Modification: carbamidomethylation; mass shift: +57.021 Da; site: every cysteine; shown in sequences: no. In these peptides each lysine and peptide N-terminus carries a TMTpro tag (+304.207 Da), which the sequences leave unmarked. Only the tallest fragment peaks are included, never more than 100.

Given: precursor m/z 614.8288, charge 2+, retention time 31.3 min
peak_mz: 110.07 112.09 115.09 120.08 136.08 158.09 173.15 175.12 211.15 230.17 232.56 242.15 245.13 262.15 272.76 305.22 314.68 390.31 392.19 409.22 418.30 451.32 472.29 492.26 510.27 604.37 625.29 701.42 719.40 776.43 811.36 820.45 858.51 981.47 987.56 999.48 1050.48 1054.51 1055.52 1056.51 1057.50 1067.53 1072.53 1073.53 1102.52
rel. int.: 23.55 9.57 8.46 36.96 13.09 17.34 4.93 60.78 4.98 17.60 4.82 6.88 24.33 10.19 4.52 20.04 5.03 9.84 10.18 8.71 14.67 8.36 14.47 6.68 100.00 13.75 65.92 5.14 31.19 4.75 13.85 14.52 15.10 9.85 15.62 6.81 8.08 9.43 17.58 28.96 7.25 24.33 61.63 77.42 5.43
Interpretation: IADDTFSR
ID confidence: 99%
Calculated monoisotopic mass: 1227.6420 Da
Error: +0.8 ppm
Bond coverage: 6 of 7
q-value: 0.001
Protein: Leucine-rich repeat transmembrane protein FLRT1 (Flrt1, Q6RKD8)
Location: 239-246
Measured neutral mass: 1227.643 Da
Residues the ladder does not order: A2-D3
Interpreted peaks: {"R-17 immonium": 112.09, "F immonium": 120.08, "y1-17": 158.09, "y1": 175.12, "y2-17": 245.13, "y2": 262.15, "whole tag": 305.22, "a1": 390.31, "y3-17": 392.19, "y3": 409.22, "b1": 418.30, "y4-18": 492.26, "y4": 510.27, "b3": 604.37, "y5": 625.29, "b4": 719.40, "y7": 811.36, "b5": 820.45}

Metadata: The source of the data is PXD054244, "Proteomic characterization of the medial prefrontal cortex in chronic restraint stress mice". The material is from Mus musculus. Recorded for this sample: material: medial prefrontal cortex. The protease here was trypsin. Spectrometer: Orbitrap Fusion Lumos.